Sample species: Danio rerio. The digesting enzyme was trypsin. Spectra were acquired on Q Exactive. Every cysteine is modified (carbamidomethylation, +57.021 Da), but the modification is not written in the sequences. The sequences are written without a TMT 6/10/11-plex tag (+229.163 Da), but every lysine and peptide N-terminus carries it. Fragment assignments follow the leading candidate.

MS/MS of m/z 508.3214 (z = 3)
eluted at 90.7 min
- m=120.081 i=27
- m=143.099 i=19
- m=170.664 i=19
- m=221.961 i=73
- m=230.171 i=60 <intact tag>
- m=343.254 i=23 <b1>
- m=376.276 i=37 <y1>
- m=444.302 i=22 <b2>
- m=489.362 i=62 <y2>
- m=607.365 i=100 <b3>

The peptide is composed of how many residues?
Number of residues: 9.

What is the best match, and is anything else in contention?
LTYLSQVLK
Match confidence: confident, 99%

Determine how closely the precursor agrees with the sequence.
The theoretical m/z is 508.3251, which gives an error of -7.4 ppm.

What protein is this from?
Cholesterol 24-hydroxylase (cyp46a1.2, A0A8M1PH71), residues 361 to 369; the same sequence is also encoded elsewhere (other genes: 2).

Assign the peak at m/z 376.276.
Assignment for m/z 376.276: y1, i.e. the last residue (K), charge 1+.

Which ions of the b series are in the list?
b1, b2 and b3.